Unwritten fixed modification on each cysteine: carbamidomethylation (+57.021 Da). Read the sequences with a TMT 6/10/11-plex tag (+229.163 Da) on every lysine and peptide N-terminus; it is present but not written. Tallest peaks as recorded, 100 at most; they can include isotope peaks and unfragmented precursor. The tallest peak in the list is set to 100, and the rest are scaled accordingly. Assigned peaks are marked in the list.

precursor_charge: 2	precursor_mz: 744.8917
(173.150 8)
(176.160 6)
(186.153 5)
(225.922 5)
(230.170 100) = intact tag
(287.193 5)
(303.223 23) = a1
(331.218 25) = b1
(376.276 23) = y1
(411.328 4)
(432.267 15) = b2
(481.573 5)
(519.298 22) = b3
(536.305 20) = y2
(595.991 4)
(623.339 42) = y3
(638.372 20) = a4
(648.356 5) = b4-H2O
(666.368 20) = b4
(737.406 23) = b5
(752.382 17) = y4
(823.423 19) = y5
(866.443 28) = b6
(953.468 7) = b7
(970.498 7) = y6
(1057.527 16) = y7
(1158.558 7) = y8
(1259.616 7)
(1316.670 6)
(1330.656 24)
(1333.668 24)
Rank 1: TTSFAESCK
Estimated probability: 0.99
Modified residues: only the fixed ones | Molecular formula: C58[13C]8H107N13[15N]2O21S | Calculated mass: 1487.7696 Da | Precursor mass error: -0.5 ppm | Share of listed intensity explained: 81% | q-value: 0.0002 | Residues the ladder does not order: none

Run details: Sample: Homo sapiens. Sample conditions: material: lysate mix of HEK293, K-562, HepG2 cells and placenta; method: kinobeads pull-down, TMT labelled. Protease for the digest: trypsin.